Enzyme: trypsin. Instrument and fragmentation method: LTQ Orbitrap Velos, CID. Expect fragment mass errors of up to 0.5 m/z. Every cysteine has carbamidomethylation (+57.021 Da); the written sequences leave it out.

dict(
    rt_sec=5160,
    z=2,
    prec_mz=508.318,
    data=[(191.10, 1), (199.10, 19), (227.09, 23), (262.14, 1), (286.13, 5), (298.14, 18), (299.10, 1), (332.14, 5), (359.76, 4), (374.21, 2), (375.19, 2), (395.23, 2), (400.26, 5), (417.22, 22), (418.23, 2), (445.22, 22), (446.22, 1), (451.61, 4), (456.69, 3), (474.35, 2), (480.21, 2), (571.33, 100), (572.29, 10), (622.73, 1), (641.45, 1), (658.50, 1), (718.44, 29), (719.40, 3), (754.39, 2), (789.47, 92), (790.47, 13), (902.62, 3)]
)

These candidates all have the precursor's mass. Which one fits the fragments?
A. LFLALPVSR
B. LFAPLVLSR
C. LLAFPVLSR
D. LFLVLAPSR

Option C: LLAFPVLSR. Per candidate, the matched b and y ions number 8 for A, 8 for B, 16 for C and 5 for D.

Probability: 0.99
Marked peaks: {"a2": 199.10, "b2": 227.09, "y2": 262.14, "y5²⁺": 286.13, "b3": 298.14, "y6²⁺": 359.76, "y7²⁺": 395.23, "a4": 417.22, "b4": 445.22, "b4+i": 446.22, "y8²⁺": 451.61, "y4": 474.35, "y5": 571.33, "y5+i": 572.29, "y6": 718.44, "y6+i": 719.40, "y7": 789.47, "y7+i": 790.47, "y8": 902.62}